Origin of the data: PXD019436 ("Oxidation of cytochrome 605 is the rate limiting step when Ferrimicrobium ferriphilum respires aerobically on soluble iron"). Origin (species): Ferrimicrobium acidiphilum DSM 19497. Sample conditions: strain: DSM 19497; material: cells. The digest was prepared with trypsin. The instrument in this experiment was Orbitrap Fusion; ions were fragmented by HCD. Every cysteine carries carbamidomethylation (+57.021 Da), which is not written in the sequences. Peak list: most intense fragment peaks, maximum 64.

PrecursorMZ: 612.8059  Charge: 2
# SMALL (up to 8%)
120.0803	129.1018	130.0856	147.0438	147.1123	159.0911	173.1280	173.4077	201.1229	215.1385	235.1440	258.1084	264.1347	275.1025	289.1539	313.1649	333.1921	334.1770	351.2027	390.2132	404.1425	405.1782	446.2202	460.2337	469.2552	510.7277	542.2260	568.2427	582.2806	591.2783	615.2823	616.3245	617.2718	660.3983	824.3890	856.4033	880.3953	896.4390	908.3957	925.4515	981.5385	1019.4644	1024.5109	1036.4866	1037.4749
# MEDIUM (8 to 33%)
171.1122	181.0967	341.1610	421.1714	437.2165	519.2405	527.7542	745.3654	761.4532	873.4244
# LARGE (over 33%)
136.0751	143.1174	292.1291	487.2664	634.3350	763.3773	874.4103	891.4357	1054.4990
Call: AVYQEFPGWK
Certainty: confident
Mods: none
Calculated mass: 1223.5975 Da
Precursor error: -0.2 ppm
Matched intensity: 85%
Measured neutral mass: 1223.597 Da
Order not shown by the fragments: A1-V2
Peak labels: 120.0803 = imm. F, 129.1018 = y1-H2O, 130.0856 = y1-NH3, 136.0751 = imm. Y, 143.1174 = a2, 147.1123 = y1, 159.0911 = imm. W, 171.1122 = b2, 258.1084 = internal-QE, 264.1347 = internal-YQ-CO, 292.1291 = internal-YQ, 333.1921 = y2, 334.1770 = b3, 341.1610 = internal-PGW, 390.2132 = y3, 405.1782 = internal-QEF, 421.1714 = internal-YQE, 437.2165 = y7-H2O^2+, 446.2202 = y7^2+, 469.2552 = y4-H2O, 487.2664 = y4, 519.2405 = y8-NH3^2+, 527.7542 = y8^2+, 568.2427 = internal-YQEF, 591.2783 = b5, 634.3350 = y5, 745.3654 = y6-H2O, 763.3773 = y6, 873.4244 = y7-H2O, 874.4103 = b8-H2O, 891.4357 = y7, 1036.4866 = y8-H2O, 1037.4749 = y8-NH3, 1054.4990 = y8